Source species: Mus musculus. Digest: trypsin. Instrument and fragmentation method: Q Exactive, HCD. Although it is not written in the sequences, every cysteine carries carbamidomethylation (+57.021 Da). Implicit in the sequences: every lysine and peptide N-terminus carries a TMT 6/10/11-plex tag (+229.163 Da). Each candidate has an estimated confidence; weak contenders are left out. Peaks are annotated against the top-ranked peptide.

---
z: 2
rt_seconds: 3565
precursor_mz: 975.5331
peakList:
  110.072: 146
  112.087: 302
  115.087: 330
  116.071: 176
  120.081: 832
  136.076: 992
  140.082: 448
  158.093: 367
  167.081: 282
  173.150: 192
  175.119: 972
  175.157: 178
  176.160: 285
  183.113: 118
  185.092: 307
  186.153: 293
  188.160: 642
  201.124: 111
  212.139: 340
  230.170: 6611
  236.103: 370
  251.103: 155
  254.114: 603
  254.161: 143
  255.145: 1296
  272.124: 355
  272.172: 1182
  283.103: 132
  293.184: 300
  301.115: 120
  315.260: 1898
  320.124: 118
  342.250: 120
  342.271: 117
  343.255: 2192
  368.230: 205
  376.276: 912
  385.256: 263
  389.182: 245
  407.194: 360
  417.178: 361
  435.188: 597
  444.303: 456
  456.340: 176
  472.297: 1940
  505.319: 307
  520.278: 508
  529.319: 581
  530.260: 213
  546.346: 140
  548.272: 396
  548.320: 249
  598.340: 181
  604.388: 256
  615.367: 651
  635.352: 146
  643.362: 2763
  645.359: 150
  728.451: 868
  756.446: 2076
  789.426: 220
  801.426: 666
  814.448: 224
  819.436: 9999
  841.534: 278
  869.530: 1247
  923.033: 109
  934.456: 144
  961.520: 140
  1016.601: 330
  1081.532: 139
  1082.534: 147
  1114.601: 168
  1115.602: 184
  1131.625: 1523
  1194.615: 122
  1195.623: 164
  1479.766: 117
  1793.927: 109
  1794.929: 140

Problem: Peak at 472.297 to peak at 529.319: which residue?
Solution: A difference of 57.022 is observed; it matches glycine (G), residue mass 57.021.

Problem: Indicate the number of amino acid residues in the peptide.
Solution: It contains 15 residues.

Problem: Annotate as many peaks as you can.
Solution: {"112.087": "R-NH3 immonium", "120.081": "F immonium", "136.076": "Y immonium", "158.093": "y1-NH3", "167.081": "int PS-H2O", "175.119": "y1", "185.092": "int PS", "230.170": "cleaved tag", "251.103": "int SY", "254.114": "int PSS-H2O", "254.161": "y2-H2O", "255.145": "y2-NH3", "272.124": "int PSS", "272.172": "y2", "283.103": "int EGN-H2O", "301.115": "int EGN", "315.260": "a1", "343.255": "b1", "368.230": "y3-NH3", "385.256": "y3", "435.188": "int PSSY", "444.303": "a2", "472.297": "b2", "529.319": "b3", "548.272": "int PSSYL", "548.320": "y4", "615.367": "a4", "635.352": "y5", "643.362": "b4", "728.451": "a5", "756.446": "b5", "801.426": "y7-H2O", "819.436": "y7", "841.534": "a6", "869.530": "b6", "934.456": "y8", "1016.601": "b7", "1081.532": "y9", "1082.534": "y9 isotope", "1114.601": "b8-NH3", "1115.602": "b8-NH3 isotope", "1131.625": "b8", "1194.615": "y10", "1195.623": "y10 isotope"}

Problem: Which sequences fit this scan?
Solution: IEGNLIFDPSSYLPR (prob. 0.99)

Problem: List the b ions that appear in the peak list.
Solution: b1, b2, b3, b4, b5, b6, b7 and b8.

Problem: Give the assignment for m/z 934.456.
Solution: It is y8 at m/z 934.456: the last 8 residues (DPSSYLPR), charge 1+.

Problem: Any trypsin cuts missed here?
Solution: No, none.

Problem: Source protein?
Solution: Apolipoprotein B-100 (Apob, E9Q414), residues 655 to 669.